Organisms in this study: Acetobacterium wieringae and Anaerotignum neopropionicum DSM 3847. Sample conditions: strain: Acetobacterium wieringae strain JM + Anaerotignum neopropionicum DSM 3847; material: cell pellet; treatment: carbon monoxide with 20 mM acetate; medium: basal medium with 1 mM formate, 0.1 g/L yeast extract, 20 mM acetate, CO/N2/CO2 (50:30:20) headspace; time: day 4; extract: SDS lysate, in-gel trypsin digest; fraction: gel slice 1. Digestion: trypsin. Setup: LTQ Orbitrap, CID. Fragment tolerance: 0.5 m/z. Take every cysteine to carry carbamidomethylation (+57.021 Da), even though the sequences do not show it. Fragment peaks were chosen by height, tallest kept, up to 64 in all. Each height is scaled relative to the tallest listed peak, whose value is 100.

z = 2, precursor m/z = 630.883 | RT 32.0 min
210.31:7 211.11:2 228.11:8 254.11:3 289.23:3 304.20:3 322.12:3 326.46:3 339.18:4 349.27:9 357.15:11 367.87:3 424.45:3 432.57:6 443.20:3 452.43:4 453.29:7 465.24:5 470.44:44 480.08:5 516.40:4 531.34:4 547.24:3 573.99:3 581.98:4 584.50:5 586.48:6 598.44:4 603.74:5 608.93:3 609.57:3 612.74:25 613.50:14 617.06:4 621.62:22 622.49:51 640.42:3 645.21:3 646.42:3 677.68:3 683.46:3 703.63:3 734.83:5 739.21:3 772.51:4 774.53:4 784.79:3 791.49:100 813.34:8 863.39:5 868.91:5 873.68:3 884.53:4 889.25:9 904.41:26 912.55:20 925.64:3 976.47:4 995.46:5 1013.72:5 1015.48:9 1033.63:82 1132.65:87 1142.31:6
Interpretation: KVELPFVVTTK (confidence 0.99)
Mods: none
Chemical formula: C60H101N13O16
Calculated mass: 1259.7489 Da
Cleavages seen: 8 of 10
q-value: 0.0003
Order taken from the database: P5-F6, T10-K11
What each peak is:
210.31 7 n/a
211.11 2 n/a
228.11 8 b2
254.11 3 n/a
289.23 3 n/a
304.20 3 n/a
322.12 3 n/a
326.46 3 n/a
339.18 4 b3-H2O
349.27 9 y3
357.15 11 b3
367.87 3 n/a
424.45 3 n/a
432.57 6 n/a
443.20 3 n/a
452.43 4 b4-H2O
453.29 7 b4-NH3
465.24 5 n/a
470.44 44 b4
480.08 5 n/a
516.40 4 n/a
531.34 4 n/a
547.24 3 y5
573.99 3 n/a
581.98 4 n/a
584.50 5 n/a
586.48 6 n/a
598.44 4 n/a
603.74 5 n/a
608.93 3 n/a
609.57 3 n/a
612.74 25 n/a
613.50 14 n/a
617.06 4 n/a
621.62 22 parent-H2O++
622.49 51 n/a
640.42 3 n/a
645.21 3 n/a
646.42 3 n/a
677.68 3 n/a
683.46 3 n/a
703.63 3 n/a
734.83 5 n/a
739.21 3 n/a
772.51 4 n/a
774.53 4 n/a
784.79 3 n/a
791.49 100 y7
813.34 8 b7
863.39 5 n/a
868.91 5 n/a
873.68 3 n/a
884.53 4 n/a
889.25 9 n/a
904.41 26 y8
912.55 20 b8
925.64 3 n/a
976.47 4 n/a
995.46 5 n/a
1013.72 5 b9
1015.48 9 y9-H2O
1033.63 82 y9
1132.65 87 y10
1142.31 6 n/a